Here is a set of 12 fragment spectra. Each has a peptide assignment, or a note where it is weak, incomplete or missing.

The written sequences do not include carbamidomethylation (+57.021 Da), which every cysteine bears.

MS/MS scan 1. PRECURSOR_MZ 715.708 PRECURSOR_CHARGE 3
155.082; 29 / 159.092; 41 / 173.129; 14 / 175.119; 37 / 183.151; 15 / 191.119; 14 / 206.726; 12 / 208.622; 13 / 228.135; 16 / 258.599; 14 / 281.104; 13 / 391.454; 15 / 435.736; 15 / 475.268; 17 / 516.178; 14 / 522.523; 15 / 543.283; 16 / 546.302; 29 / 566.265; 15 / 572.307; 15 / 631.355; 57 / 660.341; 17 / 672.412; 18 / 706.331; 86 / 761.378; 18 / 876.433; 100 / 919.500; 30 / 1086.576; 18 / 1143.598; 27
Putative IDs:
* IGDSVAIFAQGPIGLCATAGAR (probable)
Annotated peaks: 876.433: y9, 706.331: y7, 175.119: y1, 155.082: GP internal, 546.302: y6, 1143.598: y12, 1086.576: y11, 475.268: y5, 543.283: b6, 572.307: y12^2

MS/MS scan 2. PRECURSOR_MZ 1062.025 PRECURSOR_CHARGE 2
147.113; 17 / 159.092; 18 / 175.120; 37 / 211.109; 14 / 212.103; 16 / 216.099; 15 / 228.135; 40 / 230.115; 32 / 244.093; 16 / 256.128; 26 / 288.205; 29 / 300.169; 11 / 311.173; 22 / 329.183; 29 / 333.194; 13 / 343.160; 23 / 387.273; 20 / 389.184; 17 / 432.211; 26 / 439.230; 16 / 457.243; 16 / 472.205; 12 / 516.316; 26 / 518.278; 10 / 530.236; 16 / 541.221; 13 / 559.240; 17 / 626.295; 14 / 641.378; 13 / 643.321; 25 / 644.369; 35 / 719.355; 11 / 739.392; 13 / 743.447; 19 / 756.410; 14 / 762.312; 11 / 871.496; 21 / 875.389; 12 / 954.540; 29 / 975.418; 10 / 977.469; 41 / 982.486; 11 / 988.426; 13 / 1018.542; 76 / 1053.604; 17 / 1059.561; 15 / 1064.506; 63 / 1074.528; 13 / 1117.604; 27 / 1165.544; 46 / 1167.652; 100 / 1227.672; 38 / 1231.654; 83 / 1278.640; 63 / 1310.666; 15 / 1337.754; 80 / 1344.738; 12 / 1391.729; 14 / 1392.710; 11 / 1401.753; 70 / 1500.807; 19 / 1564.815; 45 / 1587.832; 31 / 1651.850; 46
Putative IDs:
* LDNESYGINVM(ox)QVQEVLR (confident)
Annotated peaks: 1167.652: y10-64, 1231.654: y10, 1337.754: y12-64, 1018.542: y8, 1401.753: y12, 1651.850: y14, 1564.815: y13, 175.120: y1, 644.369: y5, 954.540: y8-64, 288.205: y2, 1117.604: y9, 516.316: y4, 343.160: b3, 871.496: y7, 387.273: y3, 743.447: y6, 559.240: b5, 1053.604: y9-64, 211.109: b2-18, 541.221: b5-18, 988.426: b9-18, 875.389: b8-17, 472.205: b4, 1344.738: y11

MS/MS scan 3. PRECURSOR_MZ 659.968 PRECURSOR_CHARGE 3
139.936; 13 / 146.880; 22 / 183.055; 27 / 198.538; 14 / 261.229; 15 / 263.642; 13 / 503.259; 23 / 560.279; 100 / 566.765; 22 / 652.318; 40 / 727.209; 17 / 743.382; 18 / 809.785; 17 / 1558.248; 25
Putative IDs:
* M(ox)DDATALQADALEGGDGRR (possible)
Annotated peaks: 560.279: y5, 503.259: y4

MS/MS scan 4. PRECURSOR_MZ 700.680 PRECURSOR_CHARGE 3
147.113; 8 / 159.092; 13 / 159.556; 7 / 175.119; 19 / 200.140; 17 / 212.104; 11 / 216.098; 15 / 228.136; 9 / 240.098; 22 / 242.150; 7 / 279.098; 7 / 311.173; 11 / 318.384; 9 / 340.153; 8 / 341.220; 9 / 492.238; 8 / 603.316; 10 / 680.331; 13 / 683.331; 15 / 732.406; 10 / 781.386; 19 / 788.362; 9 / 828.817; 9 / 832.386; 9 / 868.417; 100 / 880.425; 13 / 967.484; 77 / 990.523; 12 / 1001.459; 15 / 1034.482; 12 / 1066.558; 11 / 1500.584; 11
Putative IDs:
* QIDFVSSQEVVSTDFVGSR (probable)
Annotated peaks: 868.417: y8, 967.484: y9, 781.386: y7, 175.119: y1, 216.098: SQ internal, 680.331: y6, 1034.482: b9, 1066.558: y10, 603.316: b5, 340.153: b3-17, 242.150: b2

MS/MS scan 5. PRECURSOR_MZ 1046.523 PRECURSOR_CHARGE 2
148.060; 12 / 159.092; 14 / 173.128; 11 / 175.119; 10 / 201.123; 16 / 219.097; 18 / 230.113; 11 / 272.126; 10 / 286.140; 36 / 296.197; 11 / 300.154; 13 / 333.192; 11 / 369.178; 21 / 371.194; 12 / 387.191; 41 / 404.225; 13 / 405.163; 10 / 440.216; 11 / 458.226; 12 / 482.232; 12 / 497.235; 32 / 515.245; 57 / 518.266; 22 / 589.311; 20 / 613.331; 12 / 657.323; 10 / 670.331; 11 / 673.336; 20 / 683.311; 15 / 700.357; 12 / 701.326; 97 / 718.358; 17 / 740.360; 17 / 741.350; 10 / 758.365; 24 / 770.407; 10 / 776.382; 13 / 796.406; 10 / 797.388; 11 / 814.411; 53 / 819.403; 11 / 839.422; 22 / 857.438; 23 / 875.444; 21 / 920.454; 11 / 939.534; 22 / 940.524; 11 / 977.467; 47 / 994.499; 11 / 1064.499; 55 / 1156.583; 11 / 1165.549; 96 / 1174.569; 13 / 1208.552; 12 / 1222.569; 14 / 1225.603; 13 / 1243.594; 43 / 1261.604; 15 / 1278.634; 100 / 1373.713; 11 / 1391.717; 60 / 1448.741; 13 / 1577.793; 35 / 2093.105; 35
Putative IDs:
* TTSVNTTAVGGNASLLSLADAE (probable)
Annotated peaks: 1243.594: b14-18, 758.365: b8-18, 857.438: b9-18, 875.444: b9, 219.097: y2, 718.358: y7, 1261.604: b14, 1174.569: b13, 776.382: b8, 148.060: y1, 700.357: y7-18, 371.194: b4-18, 405.163: y4, 272.126: b3-18

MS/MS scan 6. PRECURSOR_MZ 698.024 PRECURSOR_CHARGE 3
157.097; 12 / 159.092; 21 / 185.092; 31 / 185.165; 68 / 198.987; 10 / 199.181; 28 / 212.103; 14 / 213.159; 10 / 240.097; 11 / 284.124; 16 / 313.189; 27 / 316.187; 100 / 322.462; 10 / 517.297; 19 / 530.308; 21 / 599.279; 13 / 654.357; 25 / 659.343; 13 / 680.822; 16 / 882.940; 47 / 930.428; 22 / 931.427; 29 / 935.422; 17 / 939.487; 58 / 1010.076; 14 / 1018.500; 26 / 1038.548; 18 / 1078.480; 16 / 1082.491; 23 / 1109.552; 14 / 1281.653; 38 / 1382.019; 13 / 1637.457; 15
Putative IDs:
* VIDPASDLDQVGDLHIEAGK (probable)
Annotated peaks: 185.165: a2, 939.487: y9, 882.940: y17^2, 1281.653: y12, 654.357: y6, 517.297: y5, 1038.548: y10, 284.124: DPA internal, 213.159: b2

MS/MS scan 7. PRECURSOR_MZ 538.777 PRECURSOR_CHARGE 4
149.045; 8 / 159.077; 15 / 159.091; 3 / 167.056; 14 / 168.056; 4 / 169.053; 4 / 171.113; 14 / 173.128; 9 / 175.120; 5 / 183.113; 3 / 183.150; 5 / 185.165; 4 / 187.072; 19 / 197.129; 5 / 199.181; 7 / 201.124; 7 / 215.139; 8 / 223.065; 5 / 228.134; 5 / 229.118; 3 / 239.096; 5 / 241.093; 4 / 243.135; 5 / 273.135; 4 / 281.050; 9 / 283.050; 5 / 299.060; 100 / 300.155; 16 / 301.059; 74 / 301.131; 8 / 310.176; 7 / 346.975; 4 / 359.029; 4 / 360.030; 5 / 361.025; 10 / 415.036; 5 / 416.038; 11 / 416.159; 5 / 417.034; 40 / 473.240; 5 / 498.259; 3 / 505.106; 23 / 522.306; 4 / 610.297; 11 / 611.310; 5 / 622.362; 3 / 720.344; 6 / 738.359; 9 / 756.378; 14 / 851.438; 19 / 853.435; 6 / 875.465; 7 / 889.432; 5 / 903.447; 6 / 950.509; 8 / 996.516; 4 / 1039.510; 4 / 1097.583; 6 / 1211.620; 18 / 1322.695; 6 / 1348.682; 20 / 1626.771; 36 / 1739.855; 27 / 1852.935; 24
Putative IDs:
* LGELLDYHNFVLQHYYK (confident)
Annotated peaks: 1626.771: y12, 1739.855: y13, 1852.935: y14, 1348.682: y10, 851.438: y6, 1211.620: y9, 300.155: b3, 756.378: y11^2, 171.113: b2, 610.297: y4, 738.359: y5, 950.509: y7, 310.176: y2, 1097.583: y8, 473.240: y3, 416.159: DYH internal

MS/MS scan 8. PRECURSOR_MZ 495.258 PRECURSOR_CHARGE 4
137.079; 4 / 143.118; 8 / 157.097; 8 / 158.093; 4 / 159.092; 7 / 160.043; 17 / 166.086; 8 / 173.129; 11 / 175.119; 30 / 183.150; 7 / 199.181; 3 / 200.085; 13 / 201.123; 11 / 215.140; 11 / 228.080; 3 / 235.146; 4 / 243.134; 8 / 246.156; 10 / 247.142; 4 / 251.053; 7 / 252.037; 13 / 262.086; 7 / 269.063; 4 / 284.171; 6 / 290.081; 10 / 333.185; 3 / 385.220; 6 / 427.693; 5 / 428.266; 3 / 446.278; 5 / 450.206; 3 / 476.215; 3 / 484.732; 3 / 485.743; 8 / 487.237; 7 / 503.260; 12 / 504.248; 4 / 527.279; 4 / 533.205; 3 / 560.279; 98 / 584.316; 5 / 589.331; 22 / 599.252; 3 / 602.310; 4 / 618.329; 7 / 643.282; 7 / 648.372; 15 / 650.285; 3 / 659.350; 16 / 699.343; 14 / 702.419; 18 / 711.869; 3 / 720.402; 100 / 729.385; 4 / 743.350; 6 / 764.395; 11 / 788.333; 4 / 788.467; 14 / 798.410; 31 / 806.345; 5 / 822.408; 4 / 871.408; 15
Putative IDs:
* VGASLQHYNPLVDAQTHK (probable)
Annotated peaks: 798.410: y7, 699.343: y6, 157.097: b2, 485.743: b9^2, 284.171: y2, 385.220: y3, 584.316: y5

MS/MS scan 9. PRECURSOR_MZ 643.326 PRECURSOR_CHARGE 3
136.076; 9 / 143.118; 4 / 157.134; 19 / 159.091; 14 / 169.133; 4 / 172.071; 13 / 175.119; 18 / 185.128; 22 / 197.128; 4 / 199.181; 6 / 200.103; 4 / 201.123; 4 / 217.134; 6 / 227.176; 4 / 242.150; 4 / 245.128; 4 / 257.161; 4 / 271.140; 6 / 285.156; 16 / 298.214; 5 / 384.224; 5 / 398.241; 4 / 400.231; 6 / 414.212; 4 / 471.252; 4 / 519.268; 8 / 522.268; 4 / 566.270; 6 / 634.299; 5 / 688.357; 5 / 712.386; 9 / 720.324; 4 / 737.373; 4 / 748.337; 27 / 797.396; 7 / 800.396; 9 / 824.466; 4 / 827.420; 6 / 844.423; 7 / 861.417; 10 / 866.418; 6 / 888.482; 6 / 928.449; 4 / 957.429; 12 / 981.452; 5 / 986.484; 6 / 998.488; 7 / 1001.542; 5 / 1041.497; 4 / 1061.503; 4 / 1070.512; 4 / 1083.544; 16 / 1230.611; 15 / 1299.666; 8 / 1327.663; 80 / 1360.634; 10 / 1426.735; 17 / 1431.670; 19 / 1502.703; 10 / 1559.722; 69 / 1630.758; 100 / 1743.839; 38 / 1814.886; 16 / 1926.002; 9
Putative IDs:
* LAIAGAAAAFEDDAYFRR (confident)
Annotated peaks: 1630.758: y15, 1559.722: y14, 1743.839: y16, 185.128: b2, 157.134: a2, 1431.670: y12, 175.119: y1, 1083.544: b12-18, 285.156: AAAA internal, 1814.886: y17, 1360.634: y11, 1502.703: y13, 136.076: Imm-Y, 712.386: y5, 827.420: y6, 271.140: AGAA internal, 298.214: b3, 414.212: y6^2, 200.103: AGA internal, 242.150: IAG internal

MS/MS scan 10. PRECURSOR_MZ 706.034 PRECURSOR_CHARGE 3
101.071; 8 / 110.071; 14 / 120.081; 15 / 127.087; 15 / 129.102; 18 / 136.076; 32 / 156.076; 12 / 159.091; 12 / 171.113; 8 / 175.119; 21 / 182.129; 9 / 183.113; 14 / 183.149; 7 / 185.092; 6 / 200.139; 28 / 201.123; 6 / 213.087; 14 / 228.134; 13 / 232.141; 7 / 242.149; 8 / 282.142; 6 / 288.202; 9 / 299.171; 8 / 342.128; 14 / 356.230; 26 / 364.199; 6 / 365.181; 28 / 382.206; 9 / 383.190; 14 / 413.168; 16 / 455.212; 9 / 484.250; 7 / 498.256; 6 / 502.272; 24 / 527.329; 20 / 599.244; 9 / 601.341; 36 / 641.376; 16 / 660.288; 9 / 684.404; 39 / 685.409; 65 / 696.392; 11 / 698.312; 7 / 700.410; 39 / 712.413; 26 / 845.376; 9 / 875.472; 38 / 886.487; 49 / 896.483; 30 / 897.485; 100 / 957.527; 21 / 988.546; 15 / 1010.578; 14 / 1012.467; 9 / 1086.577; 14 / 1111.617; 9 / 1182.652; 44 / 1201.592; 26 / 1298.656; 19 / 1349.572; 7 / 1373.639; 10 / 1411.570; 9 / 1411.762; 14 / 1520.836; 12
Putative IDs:
* VALQGNM(ox)DPSVLYANPAAIR (probable)
Annotated peaks: 875.472: y8, 136.076: Imm-Y, 712.413: y7, 175.119: y1, 527.329: y5, 641.376: y6, 845.376: b8, 288.202: y2, 101.071: Imm-Q, 171.113: b2

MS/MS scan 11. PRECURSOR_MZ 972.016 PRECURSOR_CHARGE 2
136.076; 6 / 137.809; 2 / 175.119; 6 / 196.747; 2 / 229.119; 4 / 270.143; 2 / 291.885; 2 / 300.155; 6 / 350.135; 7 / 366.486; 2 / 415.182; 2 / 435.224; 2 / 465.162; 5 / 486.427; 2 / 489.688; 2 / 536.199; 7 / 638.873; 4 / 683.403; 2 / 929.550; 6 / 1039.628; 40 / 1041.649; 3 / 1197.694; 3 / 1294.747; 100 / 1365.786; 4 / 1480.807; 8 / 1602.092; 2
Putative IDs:
* IDAYDAPGTPTALNAVVVR (probable)
Annotated peaks: 1294.747: y13, 1039.628: y10, 1480.807: y15, 350.135: DAY internal, 175.119: y1, 300.155: b3, 136.076: Imm-Y, 465.162: DAYD internal, 1365.786: y14, 229.119: b2, 638.873: y13-18^2, 1197.694: y12, 683.403: y14^2, 270.143: PTA internal

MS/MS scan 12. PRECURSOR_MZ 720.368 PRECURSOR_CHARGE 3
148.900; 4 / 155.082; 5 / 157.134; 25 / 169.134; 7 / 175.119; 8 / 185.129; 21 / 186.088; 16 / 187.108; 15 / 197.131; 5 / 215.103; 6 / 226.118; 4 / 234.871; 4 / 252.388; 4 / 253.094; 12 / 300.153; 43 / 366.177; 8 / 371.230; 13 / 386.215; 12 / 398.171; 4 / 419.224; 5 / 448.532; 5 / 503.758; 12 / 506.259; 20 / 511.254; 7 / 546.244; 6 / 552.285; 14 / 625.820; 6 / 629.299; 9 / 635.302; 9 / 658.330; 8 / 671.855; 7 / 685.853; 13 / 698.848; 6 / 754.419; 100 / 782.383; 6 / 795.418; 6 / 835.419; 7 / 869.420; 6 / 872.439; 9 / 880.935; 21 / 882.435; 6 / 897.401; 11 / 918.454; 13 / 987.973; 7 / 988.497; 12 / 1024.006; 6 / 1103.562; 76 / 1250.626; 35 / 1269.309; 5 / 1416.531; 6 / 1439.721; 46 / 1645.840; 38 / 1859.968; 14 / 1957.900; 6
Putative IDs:
* LADVDGPQIFPHDPGTLPNR (confident)
Annotated peaks: 754.419: y7, 1103.562: y10, 300.153: b3, 1645.840: y15, 1250.626: y11, 157.134: a2, 185.129: b2, 880.935: y16^2, 187.108: DV-28 internal, 1859.968: y17, 552.285: y10^2, 503.758: y9^2, 988.497: y9-18, 386.215: y3, 253.094: HD internal, 872.439: y16-17^2, 175.119: y1, 987.973: y18^2, 625.820: y11^2, 215.103: DV internal, 155.082: GP internal, 398.171: DGPQ internal, 226.118: PQ internal

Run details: The specimen is from Pseudomonas aeruginosa BWHPSA046. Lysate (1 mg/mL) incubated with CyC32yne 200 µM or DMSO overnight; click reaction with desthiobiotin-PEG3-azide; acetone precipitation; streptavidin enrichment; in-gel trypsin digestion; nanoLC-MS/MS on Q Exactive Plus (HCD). Proteolytic enzyme: trypsin. Measurements were performed with Q Exactive Plus as the instrument. The peak lists were processed by MaxQuant, which moves fragments of known charge to their 1+ m/z.